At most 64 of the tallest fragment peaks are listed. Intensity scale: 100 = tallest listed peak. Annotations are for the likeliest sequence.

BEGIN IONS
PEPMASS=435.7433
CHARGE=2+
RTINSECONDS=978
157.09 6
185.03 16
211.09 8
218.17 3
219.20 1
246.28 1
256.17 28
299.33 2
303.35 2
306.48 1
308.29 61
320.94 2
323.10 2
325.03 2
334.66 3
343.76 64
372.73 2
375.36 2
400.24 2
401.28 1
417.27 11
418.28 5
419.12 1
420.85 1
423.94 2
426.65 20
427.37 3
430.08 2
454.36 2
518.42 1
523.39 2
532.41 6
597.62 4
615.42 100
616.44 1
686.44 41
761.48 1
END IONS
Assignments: 185.03 b2, 256.17 b3, 308.29 y6++, 343.76 y7++, 417.27 y4, 426.65 prec-H2O++, 615.42 y6, 616.44 y6 isotope, 686.44 y7
Call: ALAPTGNAR (very strong)
Monoisotopic mass: 869.4719 Da; Share of listed intensity explained: 83%; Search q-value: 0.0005; Source protein: Probable phosphoketolase (SAMN02745229_01966, A0A1M5Z387); Residues: 355-363; Organism: Butyrivibrio fibrisolvens; Precursor neutral mass: 869.472 Da

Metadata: Pellets sonicated, supernatant proteins enriched with StrataClean beads; SDS-PAGE lanes cut and in-gel digested (pairwise pellets: S-Trap plus basic pH RP fractionation). C18 nanoLC 100 min gradient, CID on LTQ Orbitrap, Orbitrap Velos Pro or Orbitrap Elite. Protease for the digest: trypsin. The data were collected using CID fragmentation. Fragment m/z values are accurate only to about 0.5.